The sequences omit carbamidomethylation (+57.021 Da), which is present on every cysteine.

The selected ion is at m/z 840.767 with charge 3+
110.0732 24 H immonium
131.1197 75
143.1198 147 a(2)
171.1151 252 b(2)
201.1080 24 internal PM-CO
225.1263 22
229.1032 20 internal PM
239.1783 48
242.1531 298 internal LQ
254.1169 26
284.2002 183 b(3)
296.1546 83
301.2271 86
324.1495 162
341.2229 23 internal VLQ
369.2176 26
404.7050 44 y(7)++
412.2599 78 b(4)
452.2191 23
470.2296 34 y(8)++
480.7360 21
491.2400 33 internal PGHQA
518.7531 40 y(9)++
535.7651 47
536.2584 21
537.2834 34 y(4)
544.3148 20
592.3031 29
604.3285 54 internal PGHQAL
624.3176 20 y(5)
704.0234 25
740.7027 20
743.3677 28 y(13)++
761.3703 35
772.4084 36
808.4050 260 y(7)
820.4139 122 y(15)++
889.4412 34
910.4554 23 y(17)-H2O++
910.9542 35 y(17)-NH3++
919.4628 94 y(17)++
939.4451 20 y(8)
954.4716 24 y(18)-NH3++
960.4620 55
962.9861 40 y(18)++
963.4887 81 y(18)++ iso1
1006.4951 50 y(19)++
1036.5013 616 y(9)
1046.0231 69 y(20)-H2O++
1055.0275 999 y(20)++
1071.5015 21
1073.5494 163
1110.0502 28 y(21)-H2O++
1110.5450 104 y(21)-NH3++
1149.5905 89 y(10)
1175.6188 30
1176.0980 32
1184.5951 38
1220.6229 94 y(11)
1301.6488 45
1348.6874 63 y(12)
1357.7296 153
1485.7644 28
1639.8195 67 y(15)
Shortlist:
  AVLQPSSPTPGHQALPMPSSFSQR (99%)
Molecular formula: C110H174N32O34S; Calculated mass: 2519.2591 Da; From protein: Testis-specific protein 10-interacting protein (TSGA10IP, Q3SY00); Protein's organism: Homo sapiens; Neutral mass: 2519.279 Da; Residues the ladder does not order: A1-V2, P8-T9, P10-G11, P18-S19, F21-R24

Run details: The biological material was derived from Homo sapiens. Protein cleavage by trypsin. Fragmentation | HCD.